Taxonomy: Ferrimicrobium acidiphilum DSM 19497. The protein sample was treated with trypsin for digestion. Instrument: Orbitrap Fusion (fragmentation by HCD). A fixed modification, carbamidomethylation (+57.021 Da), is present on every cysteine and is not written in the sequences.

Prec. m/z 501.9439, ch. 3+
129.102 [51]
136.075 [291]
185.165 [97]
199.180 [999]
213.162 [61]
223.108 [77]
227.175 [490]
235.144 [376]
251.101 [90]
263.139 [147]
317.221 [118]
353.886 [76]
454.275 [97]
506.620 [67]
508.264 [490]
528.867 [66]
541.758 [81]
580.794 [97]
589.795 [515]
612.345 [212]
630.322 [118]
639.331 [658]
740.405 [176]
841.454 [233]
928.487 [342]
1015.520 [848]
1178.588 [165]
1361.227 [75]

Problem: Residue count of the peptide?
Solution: Residue count: 14.

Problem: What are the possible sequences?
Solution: LIVYSSTQSAHGLK
Match probability: 99%
Not ruled out: nothing close

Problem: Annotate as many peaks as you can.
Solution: {"317.221": "y3", "454.275": "y4", "612.345": "y6", "740.405": "y7", "841.454": "y8", "928.487": "y9", "1015.520": "y10", "508.264": "y10²⁺", "1178.588": "y11", "589.795": "y11²⁺", "639.331": "y12²⁺", "227.175": "b2", "129.102": "y1-H2O", "580.794": "y11-H2O²⁺", "630.322": "y12-H2O²⁺", "199.180": "a2", "185.165": "internal-IV-CO", "213.162": "internal-IV", "223.108": "internal-YS-CO", "235.144": "internal-VY-CO", "251.101": "internal-YS", "263.139": "internal-VY", "136.075": "immonium Y"}

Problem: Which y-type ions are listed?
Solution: y3, y4, y6, y7, y8, y9, y10, y11 and y12.

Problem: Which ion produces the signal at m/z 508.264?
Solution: mz=508.264; ion=y10²⁺; description=the last 10 residues (SSTQSAHGLK), charge 2+

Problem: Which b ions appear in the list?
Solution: b2.